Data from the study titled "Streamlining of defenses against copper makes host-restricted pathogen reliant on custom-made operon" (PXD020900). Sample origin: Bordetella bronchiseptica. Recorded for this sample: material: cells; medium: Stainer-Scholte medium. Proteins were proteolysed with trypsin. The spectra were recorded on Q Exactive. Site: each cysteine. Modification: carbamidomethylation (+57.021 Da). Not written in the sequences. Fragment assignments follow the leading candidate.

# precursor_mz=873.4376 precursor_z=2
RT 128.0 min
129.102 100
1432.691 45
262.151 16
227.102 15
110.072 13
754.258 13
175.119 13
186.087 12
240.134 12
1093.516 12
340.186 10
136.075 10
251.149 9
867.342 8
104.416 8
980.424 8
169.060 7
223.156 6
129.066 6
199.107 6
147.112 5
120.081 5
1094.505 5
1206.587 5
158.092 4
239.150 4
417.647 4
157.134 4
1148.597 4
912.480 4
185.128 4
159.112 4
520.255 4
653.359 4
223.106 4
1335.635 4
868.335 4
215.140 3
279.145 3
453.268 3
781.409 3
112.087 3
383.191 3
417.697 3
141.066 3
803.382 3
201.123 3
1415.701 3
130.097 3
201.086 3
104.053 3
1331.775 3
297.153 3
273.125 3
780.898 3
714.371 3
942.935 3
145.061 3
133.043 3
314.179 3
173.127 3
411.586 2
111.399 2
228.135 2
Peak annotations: R-NH3 immonium 112.087; C(cam) immonium 133.043; a2 158.092; b2-NH3 169.060; y1 175.119; b2 186.087; y2 262.151; b3-NH3 297.153; b3 314.179; internal PEI 340.186; internal PEIL 453.268; b6 653.359; y6 754.258; y13²⁺ 780.898; y7 867.342; y8 980.424; y9 1093.516; y10 1206.587; y11 1335.635; y12 1432.691
Proposed peptide: GQKPEILLIGCCDSR
Certainty: near certain
Alternatives: none
Calculated mass: 1744.8600 Da; Explained intensity: 37%; Bond coverage: 10 of 14; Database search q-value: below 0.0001; Protein's organism: Bordetella bronchiseptica